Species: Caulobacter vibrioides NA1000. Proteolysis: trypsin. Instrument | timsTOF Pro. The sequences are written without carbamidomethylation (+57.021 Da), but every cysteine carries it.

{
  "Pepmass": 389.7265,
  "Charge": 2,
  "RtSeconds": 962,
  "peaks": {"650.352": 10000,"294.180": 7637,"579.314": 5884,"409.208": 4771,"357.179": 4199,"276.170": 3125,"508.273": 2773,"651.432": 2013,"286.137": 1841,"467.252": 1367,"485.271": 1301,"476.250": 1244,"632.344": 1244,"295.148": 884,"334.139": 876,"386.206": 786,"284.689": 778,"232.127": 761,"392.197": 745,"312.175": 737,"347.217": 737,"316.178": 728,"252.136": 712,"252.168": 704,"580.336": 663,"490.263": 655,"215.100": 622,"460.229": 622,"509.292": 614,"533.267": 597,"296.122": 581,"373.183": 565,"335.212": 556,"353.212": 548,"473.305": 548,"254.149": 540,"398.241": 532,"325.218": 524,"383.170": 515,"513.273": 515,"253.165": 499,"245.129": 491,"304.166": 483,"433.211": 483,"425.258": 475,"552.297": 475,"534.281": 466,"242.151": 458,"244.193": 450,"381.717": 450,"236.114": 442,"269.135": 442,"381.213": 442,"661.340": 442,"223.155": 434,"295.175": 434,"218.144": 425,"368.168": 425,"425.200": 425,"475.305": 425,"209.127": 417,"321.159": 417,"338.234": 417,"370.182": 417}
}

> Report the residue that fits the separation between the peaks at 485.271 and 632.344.
The residue mass of phenylalanine (F) is 147.068, which matches the gap of 147.073.

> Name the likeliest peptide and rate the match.
KAAVDFK, probability 0.99

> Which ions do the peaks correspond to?
mz,ion
294.180,y2+ +FK
409.208,y3+ +D
508.273,y4+ +V
579.314,y5+ +A
650.352,y6+ +A
485.271,b5+
632.344,b6+ +F
276.170,y2-H2O+
490.263,y4-H2O+
253.165,b3-H2O+
254.149,b3-NH3+
353.212,b4-NH3+
381.213,p-NH3++
215.100,internal VD
242.151,internal AAV
286.137,internal AVD
357.179,internal AAVD

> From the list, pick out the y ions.
y2, y3, y4, y5 and y6.